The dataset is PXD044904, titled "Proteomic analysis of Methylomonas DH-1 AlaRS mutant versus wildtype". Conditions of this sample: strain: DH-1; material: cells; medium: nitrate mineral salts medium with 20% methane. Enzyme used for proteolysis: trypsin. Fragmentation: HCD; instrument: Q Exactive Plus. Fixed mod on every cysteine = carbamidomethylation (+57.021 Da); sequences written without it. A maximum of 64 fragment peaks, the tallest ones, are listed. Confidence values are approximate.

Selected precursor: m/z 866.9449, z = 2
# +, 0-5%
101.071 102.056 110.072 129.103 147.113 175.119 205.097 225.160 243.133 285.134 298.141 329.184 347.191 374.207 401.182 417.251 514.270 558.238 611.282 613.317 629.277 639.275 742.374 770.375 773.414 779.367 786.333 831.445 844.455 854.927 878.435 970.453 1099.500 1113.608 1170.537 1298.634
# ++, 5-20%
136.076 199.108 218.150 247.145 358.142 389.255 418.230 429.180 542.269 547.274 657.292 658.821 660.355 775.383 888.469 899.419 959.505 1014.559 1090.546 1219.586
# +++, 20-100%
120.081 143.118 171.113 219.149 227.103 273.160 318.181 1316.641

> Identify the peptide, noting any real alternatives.
AVFVPEMAIDLEAEAK (0.99)

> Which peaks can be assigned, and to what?
102.056 [Imm-E]; 120.081 [Imm-F]; 129.103 [y1-H2O+]; 143.118 [a2+]; 147.113 [y1+]; 171.113 [b2+]; 199.108 [PE-CO internal]; 218.150 [y2+]; 219.149 [VF-CO internal]; 227.103 [PE internal]; 243.133 [LE internal]; 247.145 [VF internal]; 318.181 [b3+]; 329.184 [y3-H2O+]; 347.191 [y3+]; 358.142 [PEM internal]; 389.255 [a4+]; 417.251 [b4+]; 418.230 [y4+]; 429.180 [PEMA internal]; 547.274 [y5+]; 657.292 [PEMAID internal]; 658.821 [y12++]; 660.355 [y6+]; 775.383 [y7+]; 888.469 [y8+]; 959.505 [y9+]; 1090.546 [y10+]; 1219.586 [y11+]; 1298.634 [y12-H2O+]; 1316.641 [y12+]